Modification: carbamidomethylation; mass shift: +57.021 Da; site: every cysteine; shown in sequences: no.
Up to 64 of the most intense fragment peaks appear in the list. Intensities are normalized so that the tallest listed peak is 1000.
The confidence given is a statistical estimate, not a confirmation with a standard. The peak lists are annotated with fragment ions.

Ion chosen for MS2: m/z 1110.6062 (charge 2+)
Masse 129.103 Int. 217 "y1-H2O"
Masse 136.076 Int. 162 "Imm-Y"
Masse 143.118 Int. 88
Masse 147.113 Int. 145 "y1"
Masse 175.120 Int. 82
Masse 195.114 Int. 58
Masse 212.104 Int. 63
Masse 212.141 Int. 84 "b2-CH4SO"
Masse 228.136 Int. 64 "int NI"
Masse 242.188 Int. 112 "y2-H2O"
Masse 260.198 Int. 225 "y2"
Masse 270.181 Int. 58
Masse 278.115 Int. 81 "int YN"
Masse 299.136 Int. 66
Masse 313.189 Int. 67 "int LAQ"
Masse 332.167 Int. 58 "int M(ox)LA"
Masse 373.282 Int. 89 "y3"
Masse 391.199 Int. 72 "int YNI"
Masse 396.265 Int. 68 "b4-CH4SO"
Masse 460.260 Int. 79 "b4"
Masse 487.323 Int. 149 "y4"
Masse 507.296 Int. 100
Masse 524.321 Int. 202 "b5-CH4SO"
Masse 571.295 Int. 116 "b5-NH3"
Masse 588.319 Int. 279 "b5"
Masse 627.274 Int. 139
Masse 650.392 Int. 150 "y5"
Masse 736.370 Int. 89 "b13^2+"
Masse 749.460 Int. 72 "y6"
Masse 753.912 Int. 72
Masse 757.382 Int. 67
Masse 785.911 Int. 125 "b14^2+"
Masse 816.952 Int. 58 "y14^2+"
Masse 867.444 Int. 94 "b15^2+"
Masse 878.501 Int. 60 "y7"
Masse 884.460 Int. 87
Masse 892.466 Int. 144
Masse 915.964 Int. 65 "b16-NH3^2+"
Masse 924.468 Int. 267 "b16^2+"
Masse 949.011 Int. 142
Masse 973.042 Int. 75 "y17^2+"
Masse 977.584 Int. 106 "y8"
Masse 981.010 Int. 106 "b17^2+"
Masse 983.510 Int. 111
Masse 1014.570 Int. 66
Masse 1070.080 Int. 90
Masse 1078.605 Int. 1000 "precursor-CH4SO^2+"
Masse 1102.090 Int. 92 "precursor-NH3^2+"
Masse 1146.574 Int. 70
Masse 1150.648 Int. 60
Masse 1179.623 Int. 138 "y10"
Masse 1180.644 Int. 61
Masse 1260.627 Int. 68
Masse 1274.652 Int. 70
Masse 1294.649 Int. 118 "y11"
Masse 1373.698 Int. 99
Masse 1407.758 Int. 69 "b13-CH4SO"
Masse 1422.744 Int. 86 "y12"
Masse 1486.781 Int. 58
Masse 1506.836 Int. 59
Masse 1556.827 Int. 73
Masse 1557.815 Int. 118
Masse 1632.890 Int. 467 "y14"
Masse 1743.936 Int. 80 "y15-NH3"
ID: KM(ox)LAQPLKDSDVEVYNIIK
Reliability: 99%
Not ruled out: n/a
Mods: oxidation on M2 | Chemical formula: C99H166N24O31S | Theoretical neutral mass: 2219.1872 Da | Error: +4.8 ppm | Explained intensity: 72% | Bonds covered: 14 of 18 | Protein: Serine hydroxymethyltransferase, cytosolic (SHMT1, P34896) | Location: 20-38 | Organism: Homo sapiens | Observed mass: 2219.198 Da | Residues the ladder does not order: K1-M2, L3-A4, P6-L7, S10-D11

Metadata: The sample was taken from Homo sapiens. The sample: material: liver tissue; method: LC-MS/MS, Q Exactive HF. Fragmentation used: HCD.